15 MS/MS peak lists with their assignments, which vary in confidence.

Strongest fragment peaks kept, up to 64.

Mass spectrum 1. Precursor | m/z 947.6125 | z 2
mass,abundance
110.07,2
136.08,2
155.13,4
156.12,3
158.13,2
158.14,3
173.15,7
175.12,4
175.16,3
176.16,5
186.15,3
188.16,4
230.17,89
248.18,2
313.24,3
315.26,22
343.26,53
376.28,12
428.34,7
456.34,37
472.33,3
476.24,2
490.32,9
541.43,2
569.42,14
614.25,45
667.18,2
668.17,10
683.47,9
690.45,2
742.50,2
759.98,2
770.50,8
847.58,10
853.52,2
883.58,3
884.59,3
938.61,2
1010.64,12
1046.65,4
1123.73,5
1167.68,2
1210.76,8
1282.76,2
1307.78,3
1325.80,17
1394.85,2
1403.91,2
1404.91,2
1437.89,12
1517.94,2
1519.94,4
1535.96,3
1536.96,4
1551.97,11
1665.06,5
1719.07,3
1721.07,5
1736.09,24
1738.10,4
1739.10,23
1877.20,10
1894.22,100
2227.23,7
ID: (+229.16)-LIINSLYK(+229.16)NK(+229.16) as its M+1 isotope
Match confidence: 99%
Alternatives: none close
Chemical formula: C80[13C]12H156N17[15N]3O21
Protein match: Endoplasmin (HSP90B1, P14625)
Protein's organism: Homo sapiens
Fragment assignments: immonium Y (136.08), tag ion (230.17), a1 (315.26), b1 (343.26), y1 (376.28), a2 (428.34), b2 (456.34), y2 (490.32), a3 (541.43), b3 (569.42), b4 (683.47), a5 (742.50), b5 (770.50), y3 (847.58), b6 (883.58), b6 isotope (884.59), y4 (1010.64), b7 (1046.65), y5 (1123.73), y6 (1210.76), y7-NH3 (1307.78), b8 (1403.91), b8 isotope (1404.91), y8 (1437.89), b9 (1517.94)

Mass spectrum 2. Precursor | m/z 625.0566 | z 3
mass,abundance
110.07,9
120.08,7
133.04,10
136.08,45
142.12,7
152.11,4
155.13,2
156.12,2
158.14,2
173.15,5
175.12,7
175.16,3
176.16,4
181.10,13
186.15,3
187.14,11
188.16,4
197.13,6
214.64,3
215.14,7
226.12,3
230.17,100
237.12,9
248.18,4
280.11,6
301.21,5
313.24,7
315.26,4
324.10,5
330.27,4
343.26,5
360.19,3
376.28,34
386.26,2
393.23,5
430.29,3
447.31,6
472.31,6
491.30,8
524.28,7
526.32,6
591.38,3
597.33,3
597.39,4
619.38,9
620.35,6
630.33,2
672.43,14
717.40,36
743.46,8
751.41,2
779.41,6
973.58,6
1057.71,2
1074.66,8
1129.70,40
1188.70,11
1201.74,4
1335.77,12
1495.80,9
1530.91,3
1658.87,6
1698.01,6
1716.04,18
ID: (+229.16)-LSLK(+229.16)NDAPQAK(+229.16) as its M+1 isotope
Match confidence: 99%
Alternatives: none close
Chemical formula: C75[13C]12H149N18[15N]3O23
Protein match: Zinc finger CCHC domain-containing protein 9 (ZCCHC9, Q8N567)
Protein's organism: Homo sapiens
Fragment assignments: tag ion (230.17), a1 (315.26), b1 (343.26), y1 (376.28), b2 (430.29), y2 (447.31), y4 (672.43), y5 (743.46), b6 (1129.70)

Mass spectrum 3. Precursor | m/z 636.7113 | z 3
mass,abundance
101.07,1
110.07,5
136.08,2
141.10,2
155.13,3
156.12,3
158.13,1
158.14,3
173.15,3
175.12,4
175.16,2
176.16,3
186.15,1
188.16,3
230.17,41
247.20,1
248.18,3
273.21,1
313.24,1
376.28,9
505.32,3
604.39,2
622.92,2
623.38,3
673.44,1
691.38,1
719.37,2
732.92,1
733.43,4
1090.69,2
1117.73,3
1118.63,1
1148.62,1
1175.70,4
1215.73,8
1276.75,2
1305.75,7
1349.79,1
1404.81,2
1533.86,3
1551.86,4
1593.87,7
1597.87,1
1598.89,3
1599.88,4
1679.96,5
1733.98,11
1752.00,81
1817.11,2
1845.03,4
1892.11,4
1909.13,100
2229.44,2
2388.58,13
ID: K(+229.16)SNC(+57.02)VK(+229.16)EVEK(+229.16)
Match confidence: 75%
Alternatives: (+229.16)-KSNC(+57.02)VK(+229.16)EVEK(+229.16) (15%)
The peaks do not settle the modification site.
Protein match: Kinesin-like protein KIF2A (KIF2A, O00139)
Protein's organism: Homo sapiens
Fragment assignments (top candidate): tag ion (230.17), y1 (376.28), y2 (505.32), y3 (604.39), a4 (691.38), b4 (719.37), y4 (733.43), y5 (1090.69), b6 (1175.70), y7 (1349.79)

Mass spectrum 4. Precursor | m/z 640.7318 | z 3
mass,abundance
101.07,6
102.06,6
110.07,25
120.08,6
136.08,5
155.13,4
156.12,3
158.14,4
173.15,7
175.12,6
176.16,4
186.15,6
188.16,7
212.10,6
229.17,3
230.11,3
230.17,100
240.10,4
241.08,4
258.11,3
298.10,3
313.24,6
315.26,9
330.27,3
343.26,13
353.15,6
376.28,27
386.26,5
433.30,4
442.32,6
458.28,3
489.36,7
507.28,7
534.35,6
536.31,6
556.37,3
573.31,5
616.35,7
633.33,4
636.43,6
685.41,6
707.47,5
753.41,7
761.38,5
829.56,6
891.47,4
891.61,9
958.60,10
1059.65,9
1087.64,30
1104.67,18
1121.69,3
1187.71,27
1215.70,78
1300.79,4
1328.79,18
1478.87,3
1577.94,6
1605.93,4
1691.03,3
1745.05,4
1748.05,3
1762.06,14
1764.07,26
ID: (+229.16)-LVNELTEK(+229.16)TGK(+229.16) as its M+1 isotope
Match confidence: 99%
Alternatives: none close
Chemical formula: C77[13C]12H154N17[15N]3O25
Protein match: Kinectin (KTN1, Q86UP2)
Protein's organism: Homo sapiens
Fragment assignments: immonium E (102.06), tag ion (230.17), a1 (315.26), b1 (343.26), y1 (376.28), y2 (433.30), b2 (442.32), y3 (534.35), b3 (556.37), b4 (685.41), y4 (891.61), y6-NH3 (1104.67), y6 (1121.69)

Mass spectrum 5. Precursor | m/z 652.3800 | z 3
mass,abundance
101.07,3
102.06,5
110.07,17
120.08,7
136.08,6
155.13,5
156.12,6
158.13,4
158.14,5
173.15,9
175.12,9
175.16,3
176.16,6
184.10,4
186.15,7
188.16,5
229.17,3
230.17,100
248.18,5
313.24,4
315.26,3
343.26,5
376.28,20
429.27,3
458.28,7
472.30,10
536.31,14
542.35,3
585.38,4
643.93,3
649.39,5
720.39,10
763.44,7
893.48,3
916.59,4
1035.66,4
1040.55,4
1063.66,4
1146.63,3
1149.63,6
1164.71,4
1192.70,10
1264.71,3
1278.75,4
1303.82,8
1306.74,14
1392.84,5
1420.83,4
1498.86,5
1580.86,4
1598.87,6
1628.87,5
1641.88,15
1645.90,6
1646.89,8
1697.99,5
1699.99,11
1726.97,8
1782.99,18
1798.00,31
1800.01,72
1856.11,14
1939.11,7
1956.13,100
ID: (+229.16)-K(+100.02)TK(+229.16)FENLC(+57.02)K(+229.16)
Match confidence: 40%
Alternatives: none close
Fragment assignments: immonium E (102.06), immonium F (120.08), tag ion (230.17), y1 (376.28), b1 (458.28), y2 (536.31), y3 (649.39), y4 (763.44), b3 (916.59), a4 (1035.66), b4 (1063.66), a5 (1164.71), b5 (1192.70), a6 (1278.75), b6 (1306.74)

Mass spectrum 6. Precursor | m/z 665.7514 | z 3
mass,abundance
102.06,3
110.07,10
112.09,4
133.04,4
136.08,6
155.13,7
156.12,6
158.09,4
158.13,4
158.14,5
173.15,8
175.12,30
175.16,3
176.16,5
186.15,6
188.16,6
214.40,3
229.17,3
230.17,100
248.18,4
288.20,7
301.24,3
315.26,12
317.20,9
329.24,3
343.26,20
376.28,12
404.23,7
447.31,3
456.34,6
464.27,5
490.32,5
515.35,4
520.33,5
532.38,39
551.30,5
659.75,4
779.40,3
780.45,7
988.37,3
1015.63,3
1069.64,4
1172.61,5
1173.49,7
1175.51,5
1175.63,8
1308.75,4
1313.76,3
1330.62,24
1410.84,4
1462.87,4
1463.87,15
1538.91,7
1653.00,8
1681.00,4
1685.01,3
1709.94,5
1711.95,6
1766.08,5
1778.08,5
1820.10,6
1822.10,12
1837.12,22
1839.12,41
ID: (+229.16)-LIASQK(+229.16)FTDK(+229.16)R as its M+1 isotope
Match confidence: 60%
Alternatives: none close
Fragment assignments: immonium R-NH3 (112.09), y1-NH3 (158.09), y1 (175.12), tag ion (230.17), a1 (315.26), b1 (343.26), b2 (456.34), y2-NH3 (515.35), y2 (532.38), b9 (1462.87), b9 isotope (1463.87), y9 (1538.91)

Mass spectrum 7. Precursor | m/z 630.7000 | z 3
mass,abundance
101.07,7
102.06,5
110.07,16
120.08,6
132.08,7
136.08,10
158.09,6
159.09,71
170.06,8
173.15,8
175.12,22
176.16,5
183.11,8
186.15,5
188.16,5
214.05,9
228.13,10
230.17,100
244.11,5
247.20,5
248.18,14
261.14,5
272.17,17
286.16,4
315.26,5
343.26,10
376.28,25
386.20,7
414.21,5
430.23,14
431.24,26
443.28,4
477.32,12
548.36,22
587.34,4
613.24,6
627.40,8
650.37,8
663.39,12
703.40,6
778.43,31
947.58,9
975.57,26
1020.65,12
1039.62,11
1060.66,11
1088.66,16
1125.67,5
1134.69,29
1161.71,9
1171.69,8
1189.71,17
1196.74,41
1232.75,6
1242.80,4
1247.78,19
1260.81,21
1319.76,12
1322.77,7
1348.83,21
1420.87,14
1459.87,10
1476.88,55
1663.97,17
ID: GAVWGATLNK(+229.16)DATK(+229.16)
Match confidence: 99%
Alternatives: none close
Chemical formula: C79[13C]8H142N20[15N]2O24
Protein match: Serine-threonine kinase receptor-associated protein (STRAP, Q9Y3F4)
Protein's organism: Homo sapiens
Fragment assignments: a2 (101.07), immonium W (159.09), b3 (228.13), tag ion (230.17), y1 (376.28), b4 (414.21), y2 (477.32), y3 (548.36), internal NK(+229.16)D (587.34), y4 (663.39), y5 (1020.65), y6 (1134.69), y7 (1247.78), y8 (1348.83), y10 (1476.88)

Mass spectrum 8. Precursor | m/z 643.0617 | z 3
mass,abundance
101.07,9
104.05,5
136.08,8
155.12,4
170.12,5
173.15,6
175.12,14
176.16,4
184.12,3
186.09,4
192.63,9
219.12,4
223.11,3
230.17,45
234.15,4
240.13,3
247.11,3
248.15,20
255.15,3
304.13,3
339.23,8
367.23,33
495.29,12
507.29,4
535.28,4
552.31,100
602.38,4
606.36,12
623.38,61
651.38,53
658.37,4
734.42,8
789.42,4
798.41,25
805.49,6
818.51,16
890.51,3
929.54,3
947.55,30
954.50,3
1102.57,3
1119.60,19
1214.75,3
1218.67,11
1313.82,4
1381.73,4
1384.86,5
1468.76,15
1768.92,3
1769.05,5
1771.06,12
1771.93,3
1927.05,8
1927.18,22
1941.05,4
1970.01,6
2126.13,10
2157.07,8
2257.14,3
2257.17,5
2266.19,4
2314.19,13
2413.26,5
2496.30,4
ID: K(+229.16)K(+229.16)AELEGVAVTAPR
Match confidence: 20%
Alternatives: (+229.16)-KK(+229.16)AELEGVAVTAPR (15%)
The peaks do not settle the modification site.
Fragment assignments (top candidate): y1 (175.12), tag ion (230.17), y2-NH3 (255.15), b7 (1214.75), b8 (1313.82), b9 (1384.86), precursor (1927.18)

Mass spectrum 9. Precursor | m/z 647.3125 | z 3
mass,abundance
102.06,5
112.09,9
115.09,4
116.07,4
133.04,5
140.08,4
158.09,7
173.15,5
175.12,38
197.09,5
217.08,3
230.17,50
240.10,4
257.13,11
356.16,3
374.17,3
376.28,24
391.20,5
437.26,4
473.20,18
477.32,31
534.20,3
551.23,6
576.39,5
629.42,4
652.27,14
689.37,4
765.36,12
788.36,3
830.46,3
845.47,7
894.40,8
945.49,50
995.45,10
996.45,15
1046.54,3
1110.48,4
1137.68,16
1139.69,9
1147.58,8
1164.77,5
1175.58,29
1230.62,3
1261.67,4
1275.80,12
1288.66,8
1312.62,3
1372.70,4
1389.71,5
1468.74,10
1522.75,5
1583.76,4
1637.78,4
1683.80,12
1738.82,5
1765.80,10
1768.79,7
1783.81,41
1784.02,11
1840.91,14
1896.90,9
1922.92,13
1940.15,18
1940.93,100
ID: (+229.16)-RTDK(+100.02)DTEITC(+57.02)SER
Match confidence: 90%
Alternatives: none close
Chemical formula: C74[13C]4H131N22[15N]O32S
Protein match: Epithelial cell adhesion molecule (EPCAM, P16422)
Protein's organism: Homo sapiens
Fragment assignments: immonium E (102.06), immonium R-NH3 (112.09), immonium C(cam) (133.04), y1-NH3 (158.09), y1 (175.12), tag ion (230.17), y3-NH3 (374.17), y3 (391.20), y4-NH3 (534.20), y4 (551.23), y5 (652.27), y6 (765.36), b4 (830.46), y7 (894.40), b5 (945.49), y8 (995.45), b6 (1046.54), y9 (1110.48), a7 (1147.58), b7 (1175.58), b8 (1288.66), b9 (1389.71)

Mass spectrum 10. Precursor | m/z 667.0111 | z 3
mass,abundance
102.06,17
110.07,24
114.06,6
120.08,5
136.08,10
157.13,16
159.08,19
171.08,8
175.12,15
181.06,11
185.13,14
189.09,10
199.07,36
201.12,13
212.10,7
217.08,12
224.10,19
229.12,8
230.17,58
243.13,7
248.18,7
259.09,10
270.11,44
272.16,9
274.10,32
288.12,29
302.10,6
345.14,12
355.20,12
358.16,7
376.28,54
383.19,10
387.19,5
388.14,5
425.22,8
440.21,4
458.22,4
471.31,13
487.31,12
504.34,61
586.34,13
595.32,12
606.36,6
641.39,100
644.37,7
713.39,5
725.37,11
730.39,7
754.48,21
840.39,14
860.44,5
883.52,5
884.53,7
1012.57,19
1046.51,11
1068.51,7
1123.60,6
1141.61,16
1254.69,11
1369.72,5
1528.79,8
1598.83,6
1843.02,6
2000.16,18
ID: ESALASADLEEEIHQK(+229.16)
Match confidence: 99%
Alternatives: none close
Chemical formula: C82[13C]4H140N21[15N]O32
Protein match: RNA-binding protein 34 (RBM34, P42696)
Protein's organism: Homo sapiens
Fragment assignments: a1 (102.06), immonium H (110.07), internal AL-CO (157.13), internal SA (159.08), internal AL (185.13), a2 (189.09), b2-H2O (199.07), internal DL-CO (201.12), b2 (217.08), internal DL (229.12), tag ion (230.17), internal LE (243.13), internal EE (259.09), b3-H2O (270.11), internal SAL (272.16), internal SAD (274.10), b3 (288.12), internal ASAD (345.14), internal DLE (358.16), y1 (376.28), b4-H2O (383.19), internal SADL (387.19), internal EEE (388.14), y2-NH3 (487.31), y2 (504.34), y3 (641.39), y4 (754.48), y5 (883.52), y6 (1012.57), y7-H2O (1123.60), y7 (1141.61), y8 (1254.69), y9 (1369.72), y12 (1598.83)

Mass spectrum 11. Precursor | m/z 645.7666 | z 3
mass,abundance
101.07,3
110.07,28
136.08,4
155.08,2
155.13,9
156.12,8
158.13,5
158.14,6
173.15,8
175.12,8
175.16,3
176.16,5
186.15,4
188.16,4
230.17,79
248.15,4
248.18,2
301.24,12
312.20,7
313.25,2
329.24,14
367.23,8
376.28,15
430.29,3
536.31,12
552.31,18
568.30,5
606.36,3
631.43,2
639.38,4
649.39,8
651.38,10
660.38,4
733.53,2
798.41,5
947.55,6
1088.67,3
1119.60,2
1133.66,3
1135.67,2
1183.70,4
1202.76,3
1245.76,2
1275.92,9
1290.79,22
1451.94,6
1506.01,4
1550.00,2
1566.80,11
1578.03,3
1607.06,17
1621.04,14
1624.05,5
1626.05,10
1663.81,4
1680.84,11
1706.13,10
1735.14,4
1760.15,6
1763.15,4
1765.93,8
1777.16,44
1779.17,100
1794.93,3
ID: (+229.16)-VTTEAK(+229.16)LK(+229.16)K(+229.16) as its M+1 isotope
Match confidence: 90%
Alternatives: none close
Chemical formula: C77[13C]16H164N16[15N]4O22
Protein match: Myosin-9 (MYH9, P35579)
Protein's organism: Homo sapiens
Fragment assignments: tag ion (230.17), a1 (301.24), b1 (329.24), y1 (376.28), b2 (430.29), b4 (660.38), y2 (733.53), b6 (1088.67)

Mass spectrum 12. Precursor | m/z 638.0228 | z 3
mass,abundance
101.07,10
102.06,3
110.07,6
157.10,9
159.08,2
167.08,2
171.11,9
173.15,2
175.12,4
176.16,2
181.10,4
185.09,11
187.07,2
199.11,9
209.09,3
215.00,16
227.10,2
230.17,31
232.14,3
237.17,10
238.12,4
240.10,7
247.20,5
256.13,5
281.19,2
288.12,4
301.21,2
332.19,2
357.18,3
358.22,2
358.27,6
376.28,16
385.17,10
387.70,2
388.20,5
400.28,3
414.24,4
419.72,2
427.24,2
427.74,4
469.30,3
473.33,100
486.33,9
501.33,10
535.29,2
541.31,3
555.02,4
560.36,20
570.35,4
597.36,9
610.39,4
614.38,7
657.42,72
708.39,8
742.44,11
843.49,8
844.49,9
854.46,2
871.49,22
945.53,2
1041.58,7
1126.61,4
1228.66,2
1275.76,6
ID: (+229.16)-KQQQEPTGEPSPK(+229.16)
Match confidence: 50%
Alternatives: K(+229.16)QQQEPTGEPSPK(+229.16) (45%)
The peaks do not settle the modification site.
Protein match: High mobility group protein HMGI-C (HMGA2, P52926)
Protein's organism: Homo sapiens
Fragment assignments (top candidate): immonium Q (101.07), immonium E (102.06), internal PS-CO (157.10), internal TG (159.08), internal PS-H2O (167.08), internal PT-CO (171.11), internal PT-H2O (181.10), internal PS (185.09), internal GE (187.07), internal PT (199.11), internal EP-H2O (209.09), internal EP (227.10), tag ion (230.17), y2++ (237.17), internal PTG-H2O (238.12), internal PTG (256.13), internal TGE (288.12), b1 (358.27), y1 (376.28), internal EPTG (385.17), b5-H2O++ (427.24), b2-NH3 (469.30), y2 (473.33), b2 (486.33), b7++ (535.29), y3 (560.36), b3-NH3 (597.36), b3 (614.38), y4 (657.42), b4 (742.44), y6 (843.49), b5-NH3 (854.46), b5 (871.49), y8 (1041.58), b8 (1126.61)

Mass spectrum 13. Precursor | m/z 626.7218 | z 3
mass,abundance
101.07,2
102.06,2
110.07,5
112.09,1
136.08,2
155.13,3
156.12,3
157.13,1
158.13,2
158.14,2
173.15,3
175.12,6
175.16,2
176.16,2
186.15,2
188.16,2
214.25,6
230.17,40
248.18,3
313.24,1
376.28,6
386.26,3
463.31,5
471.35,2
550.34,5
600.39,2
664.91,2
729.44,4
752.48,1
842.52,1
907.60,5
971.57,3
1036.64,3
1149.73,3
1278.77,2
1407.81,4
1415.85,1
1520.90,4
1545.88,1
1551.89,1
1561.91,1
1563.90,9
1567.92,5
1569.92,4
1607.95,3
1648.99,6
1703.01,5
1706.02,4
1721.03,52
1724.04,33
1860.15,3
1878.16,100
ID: LK(+229.16)EEIEK(+229.16)SSK(+229.16)
Match confidence: 90%
Alternatives: none close
Chemical formula: C75[13C]12H151N16[15N]3O25
Protein match: DNA repair protein RAD50 (RAD50, Q92878)
Protein's organism: Homo sapiens
Fragment assignments: immonium E (102.06), tag ion (230.17), y1 (376.28), y2 (463.31), b2 (471.35), y3 (550.34), b3 (600.39), b7++ (664.91), b4 (729.44), b5 (842.52), y4 (907.60), b6 (971.57), y5 (1036.64), y6 (1149.73), y7 (1278.77), y8 (1407.81), b8 (1415.85), precursor (1878.16)

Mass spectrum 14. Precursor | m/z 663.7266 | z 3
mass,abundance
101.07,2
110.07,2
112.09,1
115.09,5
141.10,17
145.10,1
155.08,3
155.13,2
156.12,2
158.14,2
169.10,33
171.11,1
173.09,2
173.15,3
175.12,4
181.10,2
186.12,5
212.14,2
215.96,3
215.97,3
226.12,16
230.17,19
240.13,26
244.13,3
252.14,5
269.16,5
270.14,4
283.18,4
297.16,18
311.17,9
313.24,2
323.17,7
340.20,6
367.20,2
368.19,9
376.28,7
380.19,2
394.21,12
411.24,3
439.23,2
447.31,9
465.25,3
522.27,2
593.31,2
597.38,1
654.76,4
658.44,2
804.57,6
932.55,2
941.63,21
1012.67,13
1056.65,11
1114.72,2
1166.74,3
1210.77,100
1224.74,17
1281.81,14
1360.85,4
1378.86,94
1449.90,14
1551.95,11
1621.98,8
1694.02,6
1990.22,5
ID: GAPAAATAPAPTAHK(+229.16)AK(+229.16)
Match confidence: 99%
Alternatives: none close
Chemical formula: C83[13C]8H151N23[15N]2O24
Protein match: Histone H1.10 (H1-10, Q92522)
Protein's organism: Homo sapiens
Fragment assignments: a2 (101.07), immonium H (110.07), internal AP-CO (141.10), internal AT-CO (145.10), internal AT-H2O (155.08), internal AP (169.10), internal AT (173.09), b3 (226.12), tag ion (230.17), internal APA (240.13), internal AAT (244.13), internal TAP-H2O (252.14), a4 (269.16), internal TAP (270.14), b4 (297.16), internal APAA (311.17), a5 (340.20), internal PAPT (367.20), b5 (368.19), y1 (376.28), a6 (411.24), b6 (439.23), y2 (447.31), b7-H2O (522.27), b14++ (593.31), y3 (804.57), y4 (941.63), y5 (1012.67), y7 (1210.77), y8 (1281.81), y9-H2O (1360.85), y9 (1378.86), y10 (1449.90), y12 (1621.98)

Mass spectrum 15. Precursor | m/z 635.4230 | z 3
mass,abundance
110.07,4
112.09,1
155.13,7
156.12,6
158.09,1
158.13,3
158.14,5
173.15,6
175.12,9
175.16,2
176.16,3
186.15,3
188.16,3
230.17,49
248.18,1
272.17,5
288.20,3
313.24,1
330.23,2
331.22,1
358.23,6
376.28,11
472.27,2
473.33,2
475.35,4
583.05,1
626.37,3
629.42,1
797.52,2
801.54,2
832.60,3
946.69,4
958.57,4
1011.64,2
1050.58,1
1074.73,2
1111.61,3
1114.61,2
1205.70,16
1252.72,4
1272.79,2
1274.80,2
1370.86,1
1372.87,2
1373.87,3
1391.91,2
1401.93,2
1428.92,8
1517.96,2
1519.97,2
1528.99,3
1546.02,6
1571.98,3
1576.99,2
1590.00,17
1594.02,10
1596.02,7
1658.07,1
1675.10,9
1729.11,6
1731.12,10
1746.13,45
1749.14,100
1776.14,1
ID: (+229.16)-QNK(+229.16)ELK(+229.16)VK(+229.16) as its M+1 isotope
Match confidence: 90%
Alternatives: none close
Chemical formula: C75[13C]16H159N17[15N]4O21
Protein match: Myosin-9 (MYH9, P35579)
Protein's organism: Homo sapiens
Fragment assignments: tag ion (230.17), a1 (330.23), b1 (358.23), y1 (376.28), b2 (472.27), y2 (475.35), precursor-NH3+++ (629.42), a3 (801.54), y3 (832.60), b4 (958.57), y5 (1074.73), b6 (1428.92), y7-NH3 (1528.99), y7 (1546.02)

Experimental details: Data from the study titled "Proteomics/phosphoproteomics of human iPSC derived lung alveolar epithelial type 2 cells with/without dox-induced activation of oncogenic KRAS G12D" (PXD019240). Sample from Homo sapiens. Enzyme used for proteolysis: trypsin. Acquisition instrument: Q Exactive HF-X. Charge deconvolution was applied to those fragments whose charge was readable.